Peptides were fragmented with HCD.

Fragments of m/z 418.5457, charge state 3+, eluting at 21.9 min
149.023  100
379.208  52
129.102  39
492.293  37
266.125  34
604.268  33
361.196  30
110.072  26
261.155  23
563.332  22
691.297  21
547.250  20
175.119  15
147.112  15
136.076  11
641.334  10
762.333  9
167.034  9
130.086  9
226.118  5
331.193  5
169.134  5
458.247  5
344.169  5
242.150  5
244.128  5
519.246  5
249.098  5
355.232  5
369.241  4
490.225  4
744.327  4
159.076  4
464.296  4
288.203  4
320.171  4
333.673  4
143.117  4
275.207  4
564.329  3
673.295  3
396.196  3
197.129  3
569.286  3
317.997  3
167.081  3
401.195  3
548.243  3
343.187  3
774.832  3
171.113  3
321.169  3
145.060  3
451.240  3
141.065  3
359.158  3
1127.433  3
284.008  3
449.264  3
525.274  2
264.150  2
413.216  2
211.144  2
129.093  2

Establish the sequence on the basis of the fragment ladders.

With a charge of 3+, the precursor at m/z 418.5457 amounts to 1252.615 Da as a neutral molecule.

Reading from the C-terminal end, the y series starts at water plus a proton (19.018):
y1 147.112: +128.094 = K
y2 261.155: +114.043 = N
y4 490.225: +229.070 = a gap that could be D + N
y5 547.250: +57.025 = G
y6 604.268: +57.018 = G
y7 691.297: +87.029 = S
y8 762.333: +71.036 = A
Interval from the last y ion to the full peptide (MH+): 491.29 = a stretch of undetermined residues

Series: b; read from: N-terminus; start: a proton (1.007):
b2 266.125: +265.118 = a gap that could be H + Q
b3 379.208: +113.083 = L/I
b4 492.293: +113.085 = L/I
b5 563.332: +71.039 = A

Partial sequence: [gap 265.118]LLASGG[gap 229.070]NK. Read L as L or I.

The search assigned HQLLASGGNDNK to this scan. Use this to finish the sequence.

265.118 Da is HQ, whose residues add up to 265.117.
229.070 Da is ND, whose residues add up to 229.070.
Calculated mass 1252.616 Da; observed 1252.615 Da.

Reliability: 0.99
Annotation:
ion	m/z
imm. H	110.072
y(1)-18	129.102
y(1)-17	130.086
AS-18 internal	141.065
SG internal	145.060
y(1)	147.112
AS internal	159.076
QL internal	242.150
y(2)-17	244.128
b(2)-17	249.098
y(2)	261.155
b(2)	266.125
QLL internal	355.232
y(3)-17	359.158
b(3)-18	361.196
b(3)	379.208
a(4)	464.296
y(4)	490.225
b(4)	492.293
y(5)	547.250
b(5)	563.332
y(6)	604.268
y(7)-18	673.295
y(7)	691.297
y(8)-18	744.327
y(8)	762.333